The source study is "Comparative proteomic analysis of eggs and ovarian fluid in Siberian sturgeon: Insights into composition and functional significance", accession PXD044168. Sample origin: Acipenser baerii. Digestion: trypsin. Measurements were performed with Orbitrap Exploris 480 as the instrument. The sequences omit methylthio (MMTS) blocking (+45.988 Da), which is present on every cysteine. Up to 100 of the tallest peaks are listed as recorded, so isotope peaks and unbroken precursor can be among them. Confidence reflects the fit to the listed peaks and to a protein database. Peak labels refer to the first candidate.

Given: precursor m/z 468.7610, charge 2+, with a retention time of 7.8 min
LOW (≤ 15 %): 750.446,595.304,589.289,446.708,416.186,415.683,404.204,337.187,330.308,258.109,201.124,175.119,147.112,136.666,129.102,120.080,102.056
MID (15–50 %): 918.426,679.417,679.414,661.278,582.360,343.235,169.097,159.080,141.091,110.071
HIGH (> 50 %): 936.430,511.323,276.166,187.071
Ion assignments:
y1: 147.112
y3: 343.235
y5: 511.323
y6: 582.360
y7: 679.414
y8: 750.446
b2: 187.071
b3: 258.109
y1-18: 129.102
int APAP: 337.187
immonium E: 102.056
Sequence: GEAPAPAPVK (99%)
PTMs: none | Chemical formula: C42H69N11O13 | Theoretical neutral mass: 935.5076 Da | Precursor error: -0.2 ppm | Intensity explained: 39% | Cleavages seen: 6 of 9 | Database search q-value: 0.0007 | Measured neutral mass: 935.507 Da